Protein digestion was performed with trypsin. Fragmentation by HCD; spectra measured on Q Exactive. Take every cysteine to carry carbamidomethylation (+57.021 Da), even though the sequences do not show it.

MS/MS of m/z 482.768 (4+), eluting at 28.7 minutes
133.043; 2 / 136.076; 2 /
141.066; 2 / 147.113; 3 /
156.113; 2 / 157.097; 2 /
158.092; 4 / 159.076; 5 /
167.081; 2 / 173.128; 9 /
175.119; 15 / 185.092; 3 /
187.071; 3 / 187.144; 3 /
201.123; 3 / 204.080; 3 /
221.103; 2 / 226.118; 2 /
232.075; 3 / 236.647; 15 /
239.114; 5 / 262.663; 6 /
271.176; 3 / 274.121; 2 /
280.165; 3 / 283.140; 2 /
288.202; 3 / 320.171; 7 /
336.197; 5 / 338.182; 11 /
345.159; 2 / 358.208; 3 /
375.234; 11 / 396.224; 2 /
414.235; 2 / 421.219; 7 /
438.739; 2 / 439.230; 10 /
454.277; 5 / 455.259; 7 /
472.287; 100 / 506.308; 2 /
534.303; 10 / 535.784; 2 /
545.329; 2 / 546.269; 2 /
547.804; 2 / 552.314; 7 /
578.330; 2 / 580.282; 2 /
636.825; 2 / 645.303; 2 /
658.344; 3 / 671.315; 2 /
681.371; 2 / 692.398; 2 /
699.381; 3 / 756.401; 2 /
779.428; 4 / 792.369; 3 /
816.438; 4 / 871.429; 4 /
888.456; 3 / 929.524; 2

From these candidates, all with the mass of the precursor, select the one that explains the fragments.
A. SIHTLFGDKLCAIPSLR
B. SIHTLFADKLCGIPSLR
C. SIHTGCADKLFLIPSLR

A, which is SIHTLFGDKLCAIPSLR. The number of matched b and y ions is 15 for A, 10 for B and 8 for C.

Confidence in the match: 99%
Peak labels:
mz,ion
175.119,y1
288.202,y2
375.234,y3
472.287,y4
236.647,y4++
816.438,y7
929.524,y8
201.123,b2
338.182,b3
439.230,b4
552.314,b5
699.381,b6
756.401,b7
871.429,b8
636.825,b11++
158.092,y1-NH3
271.176,y2-NH3
358.208,y3-NH3
454.277,y4-H2O
455.259,y4-NH3
320.171,b3-H2O
421.219,b4-H2O
534.303,b5-H2O
681.371,b6-H2O
547.804,b10-H2O++
173.128,a2
157.097,internal PS-CO
167.081,internal PS-H2O
185.092,internal PS
204.080,internal CA-CO
221.103,internal HT-H2O
232.075,internal CA
239.114,internal HT
274.121,internal LC
345.159,internal LCA
414.235,internal GDKL
133.043,imm. C(cam)